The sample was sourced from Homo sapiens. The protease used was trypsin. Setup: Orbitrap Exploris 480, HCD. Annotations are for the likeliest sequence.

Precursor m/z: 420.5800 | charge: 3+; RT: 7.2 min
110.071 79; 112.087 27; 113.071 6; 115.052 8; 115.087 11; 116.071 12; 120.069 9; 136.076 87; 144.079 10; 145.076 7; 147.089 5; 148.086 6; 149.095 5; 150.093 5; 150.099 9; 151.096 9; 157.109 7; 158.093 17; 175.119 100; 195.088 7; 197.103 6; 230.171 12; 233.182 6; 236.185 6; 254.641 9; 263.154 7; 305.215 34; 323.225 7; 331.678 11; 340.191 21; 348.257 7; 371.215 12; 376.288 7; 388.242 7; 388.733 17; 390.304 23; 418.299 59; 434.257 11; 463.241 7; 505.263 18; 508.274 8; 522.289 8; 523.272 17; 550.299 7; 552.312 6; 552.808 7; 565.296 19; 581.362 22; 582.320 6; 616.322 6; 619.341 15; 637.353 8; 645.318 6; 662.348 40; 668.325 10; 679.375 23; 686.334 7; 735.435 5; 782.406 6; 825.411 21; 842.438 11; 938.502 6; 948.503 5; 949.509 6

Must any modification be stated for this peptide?
Yes, it bears a TMTpro tag on the N-terminus.

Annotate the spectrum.
175.119 -> y1, 136.076 -> imm. Y, 110.071 -> imm. H, 418.299 -> b1, 662.348 -> y6-NH3, 305.215 -> tag ion, 112.087 -> imm. R-NH3, 390.304 -> a1, 679.375 -> y6, 581.362 -> b2, 340.191 -> y6²⁺, 825.411 -> y7-NH3, 565.296 -> y5-NH3, 505.263 -> PGHGR internal, 158.093 -> y1-NH3, 371.215 -> y3-NH3, 842.438 -> y7, 331.678 -> y6-NH3²⁺, 254.641 -> y4-NH3²⁺, 508.274 -> y4-NH3, 195.088 -> GH internal, 263.154 -> y4²⁺, 157.109 -> y1-H2O, 388.242 -> y3, 582.320 -> y5, 735.435 -> b4

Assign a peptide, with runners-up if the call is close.
[TMTpro]-IYPGHGRR - 0.99

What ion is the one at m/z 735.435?
The ion observed at m/z 735.435 is b4. It represents the first 4 residues (IYPG), charge 1+.

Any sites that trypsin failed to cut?
1 skipped, after R7.

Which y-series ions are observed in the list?
y1, y3, y4, y5, y6 and y7.

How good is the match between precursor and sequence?
We calculate m/z 420.5813, so the error is -3.0 ppm.